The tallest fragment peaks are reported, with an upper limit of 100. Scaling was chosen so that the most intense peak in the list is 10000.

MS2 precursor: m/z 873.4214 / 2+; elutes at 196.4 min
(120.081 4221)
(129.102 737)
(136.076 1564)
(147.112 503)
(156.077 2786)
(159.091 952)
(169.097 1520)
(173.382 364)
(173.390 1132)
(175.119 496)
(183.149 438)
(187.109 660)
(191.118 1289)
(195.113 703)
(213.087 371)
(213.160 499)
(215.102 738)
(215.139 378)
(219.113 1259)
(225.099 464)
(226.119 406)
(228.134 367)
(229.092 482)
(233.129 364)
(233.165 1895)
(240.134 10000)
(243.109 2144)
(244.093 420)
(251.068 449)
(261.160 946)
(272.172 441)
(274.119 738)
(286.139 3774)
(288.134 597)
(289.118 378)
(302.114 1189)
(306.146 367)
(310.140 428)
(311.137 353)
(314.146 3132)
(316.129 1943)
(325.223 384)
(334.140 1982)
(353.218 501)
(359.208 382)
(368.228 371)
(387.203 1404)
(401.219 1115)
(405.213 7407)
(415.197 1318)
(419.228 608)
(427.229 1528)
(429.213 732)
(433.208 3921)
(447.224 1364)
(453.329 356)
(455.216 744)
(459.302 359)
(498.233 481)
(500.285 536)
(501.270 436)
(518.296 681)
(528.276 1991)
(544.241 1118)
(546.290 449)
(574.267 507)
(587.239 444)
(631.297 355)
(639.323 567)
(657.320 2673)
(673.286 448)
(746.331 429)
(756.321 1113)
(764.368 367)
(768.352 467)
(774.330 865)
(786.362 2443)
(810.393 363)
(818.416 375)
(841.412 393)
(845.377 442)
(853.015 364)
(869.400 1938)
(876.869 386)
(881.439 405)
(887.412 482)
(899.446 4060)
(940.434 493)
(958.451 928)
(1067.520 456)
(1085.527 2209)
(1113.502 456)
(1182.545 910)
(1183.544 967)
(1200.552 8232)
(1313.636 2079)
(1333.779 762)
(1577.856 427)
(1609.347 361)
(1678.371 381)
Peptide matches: {"[Formyl]-VSAFIDWIEETIASH": "55%", "VS[Formyl]AFIDWIEETIASH": "25%"}
These differ only in where the modification sits.
Neutral mass: 1744.828 Da
Peaks accounted for (best match): imm(F) 120.081 | y1 156.077 | imm(W) 159.091 | a2 187.109 | int AF-CO 191.118 | b2 215.102 | int TI 215.139 | int AF 219.113 | y2-H2O 225.099 | int FI-CO 233.165 | y2 243.109 | int FI 261.160 | int DW-CO 274.119 | b3 286.139 | int SAF-H2O 288.134 | int DW 302.114 | int SAF 306.146 | y3 314.146 | a4 405.213 | b4-H2O 415.197 | int SAFI 419.228 | y4 427.229 | int WIE 429.213 | b4 433.208 | int AFID 447.224 | a5 518.296 | y5 528.276 | int DWIE 544.241 | b5 546.290 | y6 657.320 | y7-H2O 768.352 | y7 786.362 | y8-H2O 881.439 | y8 899.446 | y9-H2O 1067.520 | y9 1085.527 | y10-H2O 1182.545 | y10-H2O M+1 1183.544 | y10 1200.552 | y11 1313.636

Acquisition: Fecal microbes isolated by differential centrifugation; triflic acid protein extraction, reduction, alkylation, trypsin digestion (or FP-probe streptavidin enrichment); C18 desalting; 4 h nano C18 gradient; Orbitrap Fusion DDA, MS1 120K, MS2 30K. Experimental condition: organism: human gut microbiota; material: fecal microbes (stool). Digestion: trypsin. Instrument and fragmentation method: Orbitrap Fusion, HCD.